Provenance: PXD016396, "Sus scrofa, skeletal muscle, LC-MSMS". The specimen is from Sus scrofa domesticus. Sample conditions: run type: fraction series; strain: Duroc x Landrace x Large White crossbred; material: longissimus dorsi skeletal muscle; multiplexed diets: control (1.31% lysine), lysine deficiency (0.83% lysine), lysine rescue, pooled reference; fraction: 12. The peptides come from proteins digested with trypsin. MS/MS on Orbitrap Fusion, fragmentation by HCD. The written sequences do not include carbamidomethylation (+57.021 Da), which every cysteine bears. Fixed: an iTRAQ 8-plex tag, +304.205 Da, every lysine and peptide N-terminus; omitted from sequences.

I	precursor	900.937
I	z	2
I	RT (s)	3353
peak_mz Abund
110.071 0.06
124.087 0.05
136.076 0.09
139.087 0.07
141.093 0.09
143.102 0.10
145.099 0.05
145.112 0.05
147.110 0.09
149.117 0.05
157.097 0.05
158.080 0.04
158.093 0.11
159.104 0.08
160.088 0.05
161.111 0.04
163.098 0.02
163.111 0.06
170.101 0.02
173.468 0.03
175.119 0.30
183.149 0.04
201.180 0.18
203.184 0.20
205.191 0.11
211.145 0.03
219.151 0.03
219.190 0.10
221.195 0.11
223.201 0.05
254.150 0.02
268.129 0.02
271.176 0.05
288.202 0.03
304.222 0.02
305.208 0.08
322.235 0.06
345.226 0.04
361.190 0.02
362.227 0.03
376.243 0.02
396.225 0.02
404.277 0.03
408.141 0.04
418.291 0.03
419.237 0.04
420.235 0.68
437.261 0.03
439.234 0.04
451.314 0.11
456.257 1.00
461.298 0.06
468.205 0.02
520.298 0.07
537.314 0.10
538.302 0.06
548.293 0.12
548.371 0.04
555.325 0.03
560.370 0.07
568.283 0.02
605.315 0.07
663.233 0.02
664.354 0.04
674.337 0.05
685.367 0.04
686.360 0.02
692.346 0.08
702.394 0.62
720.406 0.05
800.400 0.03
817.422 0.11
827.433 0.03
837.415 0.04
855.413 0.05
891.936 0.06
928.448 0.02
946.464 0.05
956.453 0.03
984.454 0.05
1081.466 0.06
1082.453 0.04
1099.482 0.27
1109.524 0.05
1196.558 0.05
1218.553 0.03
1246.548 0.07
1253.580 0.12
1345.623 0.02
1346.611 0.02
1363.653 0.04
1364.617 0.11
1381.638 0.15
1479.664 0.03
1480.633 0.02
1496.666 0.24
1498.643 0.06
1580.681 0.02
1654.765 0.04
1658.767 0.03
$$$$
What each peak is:
- 175.12: y1 +R
- 288.20: y2 +L
- 345.23: y3 +G
- 456.26: y4 +E(-h2o)
- 555.33: y5 +V
- 702.39: y6 +F
- 817.42: y7 +D
- 946.46: y8 +E
- 1109.52: y9 +Y
- 1196.56: y10 +S
- 1253.58: y11 +G
- 1381.64: y12 +Q
- 420.24: b1 +D
- 548.29: b2 +Q
- 605.32: b3 +G
- 692.35: b4 +S
- 855.41: b5 +Y
- 984.45: b6 +E
- 1099.48: b7 +D
- 1246.55: b8 +F
- 1345.62: b9 +V
- 158.09: y1-NH3
- 271.18: y2-NH3
- 439.23: y4-NH3
- 537.31: y5-H2O
- 538.30: y5-NH3
- 685.37: y6-NH3
- 800.40: y7-NH3
- 928.45: y8-H2O
- 1364.62: y12-NH3
- 674.34: b4-H2O
- 1081.47: b7-H2O
- 1082.45: b7-NH3
- 1496.67: b11-NH3
- 520.30: a2
- 664.35: a4
- 1218.55: a8
- 891.94: p-H2O++
- 268.13: VE(-h2o)G internal
- 408.14: YED internal
- 136.08: imm Y
Proposed sequence: DQGSYEDFVE(-h2o)GLR
Confidence: probable
Modified residues: dehydration on E10
Calculated monoisotopic mass: 1799.8633 Da
Bonds covered: 12 of 12
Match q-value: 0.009
Precursor neutral mass: 1799.859 Da
Stretches of unproven order: none